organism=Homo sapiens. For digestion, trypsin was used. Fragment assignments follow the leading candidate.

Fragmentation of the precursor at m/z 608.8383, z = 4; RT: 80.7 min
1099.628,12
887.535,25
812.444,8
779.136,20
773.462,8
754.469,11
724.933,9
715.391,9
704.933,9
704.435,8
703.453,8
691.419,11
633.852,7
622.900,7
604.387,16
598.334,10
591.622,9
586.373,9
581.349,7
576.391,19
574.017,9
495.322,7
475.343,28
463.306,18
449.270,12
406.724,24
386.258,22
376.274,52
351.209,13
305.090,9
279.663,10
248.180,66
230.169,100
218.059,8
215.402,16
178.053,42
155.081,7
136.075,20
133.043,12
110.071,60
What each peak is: 376.274 y1 +K(tmt), 475.343 y2 +V, 604.387 y3 +E, 703.453 y4 +V, 1099.628 y9, 218.059 b2 +C(cam)G, 305.090 b3 +S, 586.373 y3-H2O, 133.043 a1, 110.071 immonium H, 230.169 whole tag
Candidate peptides:
1. C(cam)GSLGNIHHK(tmt)PGGGQVEVK(tmt): very likely, 90%
Formula: C99[13C]8H176N30[15N]2O30S
Bonds covered: 7 of 18
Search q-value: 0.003
From protein: Microtubule-associated protein tau (MAPT, P10636)
Neutral mass: 2431.324 Da